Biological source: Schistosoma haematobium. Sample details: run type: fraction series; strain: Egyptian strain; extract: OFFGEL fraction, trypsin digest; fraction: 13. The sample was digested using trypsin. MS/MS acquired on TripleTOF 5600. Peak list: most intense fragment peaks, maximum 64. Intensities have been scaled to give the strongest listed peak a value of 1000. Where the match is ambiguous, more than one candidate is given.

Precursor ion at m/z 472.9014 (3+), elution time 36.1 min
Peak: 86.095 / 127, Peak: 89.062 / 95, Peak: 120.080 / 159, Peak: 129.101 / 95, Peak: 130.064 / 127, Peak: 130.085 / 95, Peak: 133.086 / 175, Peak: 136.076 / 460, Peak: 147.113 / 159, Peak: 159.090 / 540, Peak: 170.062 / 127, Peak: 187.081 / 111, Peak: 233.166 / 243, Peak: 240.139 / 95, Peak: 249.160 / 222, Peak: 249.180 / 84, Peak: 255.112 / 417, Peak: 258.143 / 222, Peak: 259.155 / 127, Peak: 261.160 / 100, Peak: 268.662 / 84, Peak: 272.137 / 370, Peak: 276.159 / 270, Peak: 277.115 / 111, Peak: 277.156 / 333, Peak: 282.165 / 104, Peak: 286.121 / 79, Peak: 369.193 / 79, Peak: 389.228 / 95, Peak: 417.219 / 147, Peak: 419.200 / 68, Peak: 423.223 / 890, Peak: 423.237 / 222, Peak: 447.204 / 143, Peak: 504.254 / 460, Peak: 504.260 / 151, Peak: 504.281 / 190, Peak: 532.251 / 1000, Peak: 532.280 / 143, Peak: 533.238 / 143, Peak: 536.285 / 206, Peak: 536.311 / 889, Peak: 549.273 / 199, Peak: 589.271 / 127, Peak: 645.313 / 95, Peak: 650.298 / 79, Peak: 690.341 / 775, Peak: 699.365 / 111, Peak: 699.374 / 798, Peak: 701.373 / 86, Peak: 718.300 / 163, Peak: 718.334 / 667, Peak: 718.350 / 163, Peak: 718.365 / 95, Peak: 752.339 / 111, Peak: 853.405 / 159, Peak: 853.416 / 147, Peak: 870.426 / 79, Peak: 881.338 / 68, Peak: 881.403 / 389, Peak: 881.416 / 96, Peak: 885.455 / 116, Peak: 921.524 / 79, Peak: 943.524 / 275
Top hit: DRPYWYLFEK, 0.99
Theoretical neutral mass: 1415.6874 Da | Mass error: -3.5 ppm | Intensity explained: 68% | Order not shown by the fragments: D1-R2
Identified fragments: L/I immonium at 86.10, F immonium at 120.08, y1-H2O at 129.10, y1-NH3 at 130.09, Y immonium at 136.08, y1 at 147.11, W immonium at 159.09, LF-CO internal at 233.17, YL-CO internal at 249.16, b2-NH3 at 255.11, y2-H2O at 258.14, LF internal at 261.16, y4^2 at 268.66, b2 at 272.14, y2 at 276.16, FE internal at 277.12, YL internal at 277.16, b3 at 369.19, y3 at 423.22, PYW internal at 447.20, a4 at 504.26, b4 at 532.25, y4 at 536.31, a5 at 690.34, y5 at 699.37, b5 at 718.33, a6 at 853.41, PYWYLF internal at 870.43, b6 at 881.40, y6 at 885.46